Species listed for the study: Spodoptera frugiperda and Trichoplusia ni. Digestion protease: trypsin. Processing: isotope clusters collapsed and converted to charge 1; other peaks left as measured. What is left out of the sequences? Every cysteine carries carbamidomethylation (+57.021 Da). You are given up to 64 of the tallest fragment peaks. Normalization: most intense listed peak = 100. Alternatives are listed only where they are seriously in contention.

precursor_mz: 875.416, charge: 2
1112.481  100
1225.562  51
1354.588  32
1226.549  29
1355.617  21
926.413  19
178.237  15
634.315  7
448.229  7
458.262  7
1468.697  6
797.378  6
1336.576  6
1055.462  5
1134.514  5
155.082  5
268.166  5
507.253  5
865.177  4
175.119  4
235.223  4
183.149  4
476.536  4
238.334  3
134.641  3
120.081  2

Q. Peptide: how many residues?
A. The peptide has 15 residues.

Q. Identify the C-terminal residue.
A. The residue is arginine (R).

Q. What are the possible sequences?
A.
  GAGPLELGEEYWSWR | 99%

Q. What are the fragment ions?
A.
m/z 1112.481: y8
m/z 1225.562: y9
m/z 1354.588: y10
m/z 926.413: y6
m/z 634.315: y4
m/z 448.229: y3
m/z 797.378: y5
m/z 1336.576: y10-H2O
m/z 1055.462: y7
m/z 155.082: internal-GP
m/z 268.166: internal-GPL
m/z 507.253: b6-H2O
m/z 175.119: y1

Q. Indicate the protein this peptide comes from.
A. Cyclin-Q (LOC113494801, A0A7E5VL73, Trichoplusia ni), residues 105 to 119.